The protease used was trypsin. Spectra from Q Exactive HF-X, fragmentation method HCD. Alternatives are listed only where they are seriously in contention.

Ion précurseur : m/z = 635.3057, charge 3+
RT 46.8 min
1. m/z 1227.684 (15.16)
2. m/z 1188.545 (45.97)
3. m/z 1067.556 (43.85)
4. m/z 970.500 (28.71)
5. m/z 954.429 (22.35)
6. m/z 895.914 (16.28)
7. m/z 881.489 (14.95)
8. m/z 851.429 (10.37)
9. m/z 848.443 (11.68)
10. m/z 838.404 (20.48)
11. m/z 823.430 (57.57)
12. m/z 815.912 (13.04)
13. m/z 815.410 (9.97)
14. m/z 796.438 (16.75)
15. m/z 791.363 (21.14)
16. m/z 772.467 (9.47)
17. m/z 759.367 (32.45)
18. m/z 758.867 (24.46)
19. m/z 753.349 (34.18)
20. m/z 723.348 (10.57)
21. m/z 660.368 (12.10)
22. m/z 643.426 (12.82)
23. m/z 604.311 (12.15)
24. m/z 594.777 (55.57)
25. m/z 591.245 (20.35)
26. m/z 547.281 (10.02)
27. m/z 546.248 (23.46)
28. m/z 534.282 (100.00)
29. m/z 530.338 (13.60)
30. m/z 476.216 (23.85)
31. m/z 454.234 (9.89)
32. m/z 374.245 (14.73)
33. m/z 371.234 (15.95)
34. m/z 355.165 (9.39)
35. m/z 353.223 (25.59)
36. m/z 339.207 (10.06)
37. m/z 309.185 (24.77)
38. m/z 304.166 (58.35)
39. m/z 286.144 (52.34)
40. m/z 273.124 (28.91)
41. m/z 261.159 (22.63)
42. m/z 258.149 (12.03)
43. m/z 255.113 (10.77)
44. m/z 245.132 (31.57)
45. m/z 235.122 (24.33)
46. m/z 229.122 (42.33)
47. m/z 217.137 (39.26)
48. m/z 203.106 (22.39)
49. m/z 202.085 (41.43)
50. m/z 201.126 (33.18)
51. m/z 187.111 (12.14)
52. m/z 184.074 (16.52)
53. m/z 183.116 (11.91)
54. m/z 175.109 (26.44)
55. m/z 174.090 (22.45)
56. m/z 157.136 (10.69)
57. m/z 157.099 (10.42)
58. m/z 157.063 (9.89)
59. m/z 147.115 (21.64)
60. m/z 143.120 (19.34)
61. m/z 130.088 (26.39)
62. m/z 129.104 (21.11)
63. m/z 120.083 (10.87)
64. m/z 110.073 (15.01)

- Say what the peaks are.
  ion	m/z
y2	304.166
y4	476.216
y5	591.245
y7	791.363
y8	954.429
y9 2+	546.248
y10	1188.545
y10 2+	594.777
y13 2+	753.349
y15 2+	838.404
y16 2+	895.914
b2	229.122
b3	286.144
a2	201.126
a3	258.149
H immonium	110.073

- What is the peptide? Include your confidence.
  IDGISVMPHYTVN[Deamidated]GDER 0.99

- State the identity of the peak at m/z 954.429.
  The peak at m/z 954.429 is assigned to y8, which represents the last 8 residues (YTVNGDER), charge 1+.

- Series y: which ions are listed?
  y2, y4, y5, y7, y8, y9, y10, y13, y15 and y16.